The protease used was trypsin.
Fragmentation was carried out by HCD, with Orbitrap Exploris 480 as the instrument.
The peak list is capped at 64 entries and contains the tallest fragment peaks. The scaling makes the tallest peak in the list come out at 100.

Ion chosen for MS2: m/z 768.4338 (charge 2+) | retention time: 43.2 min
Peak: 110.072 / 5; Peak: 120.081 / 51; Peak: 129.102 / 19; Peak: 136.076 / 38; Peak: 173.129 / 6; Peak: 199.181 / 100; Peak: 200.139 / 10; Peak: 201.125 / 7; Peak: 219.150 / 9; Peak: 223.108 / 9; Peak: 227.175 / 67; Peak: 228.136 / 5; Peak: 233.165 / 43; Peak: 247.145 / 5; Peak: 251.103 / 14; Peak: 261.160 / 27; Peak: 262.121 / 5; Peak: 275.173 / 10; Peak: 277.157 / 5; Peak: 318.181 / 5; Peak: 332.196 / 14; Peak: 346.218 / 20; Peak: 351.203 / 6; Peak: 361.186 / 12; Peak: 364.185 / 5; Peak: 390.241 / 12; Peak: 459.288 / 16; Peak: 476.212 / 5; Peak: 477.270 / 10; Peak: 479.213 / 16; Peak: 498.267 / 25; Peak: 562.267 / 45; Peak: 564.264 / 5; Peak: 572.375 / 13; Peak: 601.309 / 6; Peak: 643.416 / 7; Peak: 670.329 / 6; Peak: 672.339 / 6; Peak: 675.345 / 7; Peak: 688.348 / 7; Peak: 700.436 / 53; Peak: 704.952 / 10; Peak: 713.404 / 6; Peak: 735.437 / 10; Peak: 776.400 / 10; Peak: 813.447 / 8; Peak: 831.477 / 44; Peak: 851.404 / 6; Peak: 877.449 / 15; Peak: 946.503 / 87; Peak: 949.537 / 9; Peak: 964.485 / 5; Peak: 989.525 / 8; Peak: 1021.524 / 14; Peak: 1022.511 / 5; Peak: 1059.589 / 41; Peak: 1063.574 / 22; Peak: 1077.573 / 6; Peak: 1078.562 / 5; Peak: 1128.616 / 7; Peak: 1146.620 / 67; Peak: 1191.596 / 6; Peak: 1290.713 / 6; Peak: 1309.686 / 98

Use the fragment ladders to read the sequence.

The precursor at m/z 768.4338 with charge 2+ has a neutral mass of 1534.853 Da.

From a start of water plus a proton (19.018), the y ions read from the C-terminal end:
y? 275.173: +256.155 = tentatively K + Q, order unknown
y? 459.288: +184.115 = tentatively A + L/I, order unknown
y? 572.375: +113.087 = L/I
y? 643.416: +71.041 = A
y? 700.436: +57.020 = G
y? 831.477: +131.041 = M
y? 946.503: +115.026 = D
y? 1059.589: +113.086 = L/I
y? 1146.620: +87.031 = S
y? 1309.686: +163.066 = Y
Interval from the last y ion to the full peptide (MH+): 226.17 = a gap consistent with L/I + L/I

b series from the N-terminal end, starting value H+ (1.007):
b2 227.175: +226.168 = a gap consistent with L/I + L/I
b3 390.241: +163.066 = Y
b4 477.270: +87.029 = S
b? 964.485: +487.215 = an unresolved gap
b? 1077.573: +113.088 = L/I

The steps fix [226.168]YSLDMGAL[184.115][256.155], where a mass stands for residues that they leave open. Mass does not tell L from I, so L stands for either.

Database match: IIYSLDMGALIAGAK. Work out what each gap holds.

226.168 = II (calculated 226.168)
184.115 = IA (calculated 184.121)
256.155 = GAK (calculated 256.154)
The peptide's calculated mass is 1534.843 Da.

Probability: 0.99
Peak identities: 129.102 [y1-H2O] | 136.076 [imm(Y)] | 199.181 [a2] | 200.139 [y2-H2O] | 201.125 [y2-NH3] | 223.108 [YS-CO internal] | 227.175 [b2] | 251.103 [YS internal] | 275.173 [y3] | 277.157 [IY internal] | 364.185 [IYS internal] | 390.241 [b3] | 459.288 [y5] | 477.270 [b4] | 479.213 [YSLD internal] | 572.375 [y6] | 643.416 [y7] | 700.436 [y8] | 831.477 [y9] | 946.503 [y10] | 964.485 [b9] | 1059.589 [y11] | 1077.573 [b10] | 1128.616 [y12-H2O] | 1146.620 [y12] | 1309.686 [y13]